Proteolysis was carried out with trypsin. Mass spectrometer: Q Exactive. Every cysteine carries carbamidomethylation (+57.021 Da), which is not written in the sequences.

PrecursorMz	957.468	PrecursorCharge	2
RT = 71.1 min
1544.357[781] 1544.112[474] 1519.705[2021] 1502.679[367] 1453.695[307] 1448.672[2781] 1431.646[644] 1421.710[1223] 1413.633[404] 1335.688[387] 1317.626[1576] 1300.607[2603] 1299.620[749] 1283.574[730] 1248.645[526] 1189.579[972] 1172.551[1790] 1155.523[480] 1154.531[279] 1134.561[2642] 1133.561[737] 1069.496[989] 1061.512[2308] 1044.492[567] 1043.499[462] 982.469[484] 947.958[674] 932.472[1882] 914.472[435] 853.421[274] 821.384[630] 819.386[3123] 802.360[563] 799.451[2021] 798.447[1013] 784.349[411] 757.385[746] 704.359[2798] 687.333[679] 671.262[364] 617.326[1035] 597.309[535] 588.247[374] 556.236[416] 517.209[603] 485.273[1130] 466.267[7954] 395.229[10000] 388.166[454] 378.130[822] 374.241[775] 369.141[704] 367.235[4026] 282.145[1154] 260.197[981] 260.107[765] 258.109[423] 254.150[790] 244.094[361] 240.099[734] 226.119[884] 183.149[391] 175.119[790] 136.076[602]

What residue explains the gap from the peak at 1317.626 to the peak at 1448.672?
Spacing 131.046 -> methionine (M), residue mass 131.040.

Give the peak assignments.
- y_2 +KL, 260.197
- y_3 +N, 374.241
- y_5 +NE, 617.326
- y_6 +S, 704.359
- y_7 +D, 819.386
- y_8 +L, 932.472
- y_9 +E, 1061.512
- y_10 +Q, 1189.579
- y_11 +Q, 1317.626
- y_12 +M, 1448.672
- y_13 +A, 1519.705
- b_3 +[Gln->pyro-Glu]-QAV, 282.145
- b_4 +L, 395.229
- b_5 +A, 466.267
- b_6 +M, 597.309
- b_8 +QQ, 853.421
- b_9 +E, 982.469
- y_4-H2O, 485.273
- y_6-NH3, 687.333
- y_7-NH3, 802.360
- y_9-H2O, 1043.499
- y_9-NH3, 1044.492
- y_10-NH3, 1172.551
- y_11-H2O, 1299.620
- y_11-NH3, 1300.607
- y_12-NH3, 1431.646
- y_13-NH3, 1502.679
- a_3, 254.150
- a_4, 367.235
- int(QE-H2O), 240.099
- int(NE), 244.094
- int(QE), 258.109
- int(MQ), 260.107
- int(MQQ), 388.166
- int(MQQE), 517.209

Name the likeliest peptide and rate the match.
1. [Gln->pyro-Glu]-QAVLAMQQELDSNENKL [high]

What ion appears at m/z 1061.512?
m/z 1061.512 is assigned as y_9, that is, the last 9 residues (ELDSNENKL), charge 1+.

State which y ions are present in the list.
y2, y3, y5, y6, y7, y8, y9, y10, y11, y12 and y13.